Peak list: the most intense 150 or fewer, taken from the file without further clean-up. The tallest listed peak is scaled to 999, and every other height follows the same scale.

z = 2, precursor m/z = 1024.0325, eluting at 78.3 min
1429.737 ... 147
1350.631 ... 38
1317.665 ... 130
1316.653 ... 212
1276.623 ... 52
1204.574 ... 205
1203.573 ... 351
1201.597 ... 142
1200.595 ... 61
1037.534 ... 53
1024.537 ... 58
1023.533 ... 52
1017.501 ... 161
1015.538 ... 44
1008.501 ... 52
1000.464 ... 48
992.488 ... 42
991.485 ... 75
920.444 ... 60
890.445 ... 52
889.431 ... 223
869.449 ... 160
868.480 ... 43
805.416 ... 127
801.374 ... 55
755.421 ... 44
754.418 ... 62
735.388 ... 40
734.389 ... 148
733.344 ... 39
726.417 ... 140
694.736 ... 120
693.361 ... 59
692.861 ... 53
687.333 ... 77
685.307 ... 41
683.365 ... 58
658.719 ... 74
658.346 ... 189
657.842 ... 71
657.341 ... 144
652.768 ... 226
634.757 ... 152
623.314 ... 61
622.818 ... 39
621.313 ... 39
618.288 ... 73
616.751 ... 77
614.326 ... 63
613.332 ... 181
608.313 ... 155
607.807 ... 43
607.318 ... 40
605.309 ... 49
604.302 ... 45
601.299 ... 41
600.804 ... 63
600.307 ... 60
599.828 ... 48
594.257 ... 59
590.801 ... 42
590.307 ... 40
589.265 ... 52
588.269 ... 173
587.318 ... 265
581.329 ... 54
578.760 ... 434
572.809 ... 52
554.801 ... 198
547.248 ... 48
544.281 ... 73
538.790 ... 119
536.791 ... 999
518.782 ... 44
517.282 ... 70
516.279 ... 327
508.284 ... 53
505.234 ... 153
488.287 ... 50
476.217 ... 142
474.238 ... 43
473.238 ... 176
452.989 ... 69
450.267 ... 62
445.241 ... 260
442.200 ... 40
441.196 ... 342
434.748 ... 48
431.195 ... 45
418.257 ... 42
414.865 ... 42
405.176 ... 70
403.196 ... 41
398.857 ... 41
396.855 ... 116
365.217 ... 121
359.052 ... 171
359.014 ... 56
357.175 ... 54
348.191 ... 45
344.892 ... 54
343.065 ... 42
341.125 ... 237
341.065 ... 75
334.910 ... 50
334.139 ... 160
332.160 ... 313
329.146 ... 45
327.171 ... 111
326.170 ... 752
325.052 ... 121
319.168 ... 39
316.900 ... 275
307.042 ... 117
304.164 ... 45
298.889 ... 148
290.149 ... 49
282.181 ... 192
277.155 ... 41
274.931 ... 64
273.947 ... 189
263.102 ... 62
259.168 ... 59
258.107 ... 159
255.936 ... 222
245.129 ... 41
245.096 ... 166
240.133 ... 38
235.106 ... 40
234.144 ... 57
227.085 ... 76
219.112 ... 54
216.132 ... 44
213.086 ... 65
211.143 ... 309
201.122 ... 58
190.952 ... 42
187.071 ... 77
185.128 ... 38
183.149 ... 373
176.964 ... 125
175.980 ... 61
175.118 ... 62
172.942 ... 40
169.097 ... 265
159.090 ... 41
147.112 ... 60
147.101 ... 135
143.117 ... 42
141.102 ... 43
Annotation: 175.118 [y(1)], 319.168 [y(3)], 505.234 [y(5)], 604.302 [y(6)], 733.344 [y(7)], 889.431 [y(9)], 1017.501 [y(10)], 1203.573 [y(11)], 1316.653 [y(12)], 1429.737 [y(13)], 1000.464 [y(10)-NH3], 159.090 [imm(W)], 1204.574 [y(11) iso1], 1317.665 [y(12) iso1]
Suggested sequence: TSTASGLLLWQGVEVGESGR (high)
PTMs: none; Molecular formula: C88H143N25O31; Calculated mass: 2046.0382 Da; Bond coverage: 10 of 19; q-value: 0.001; Residues whose order the peaks leave open: T1-L7, G12-V13, G16-E17, S18-G19

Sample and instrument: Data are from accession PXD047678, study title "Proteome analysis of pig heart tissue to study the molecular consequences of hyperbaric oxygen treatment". Sample: Sus scrofa domesticus. The sample: material: heart tissue (left ventricle); treatment: control (normobaric ventilation); extract: Triton X-100 soluble supernatant. The peptides come from proteins digested with trypsin. For these measurements the instrument was Q Exactive and fragmentation was done by HCD.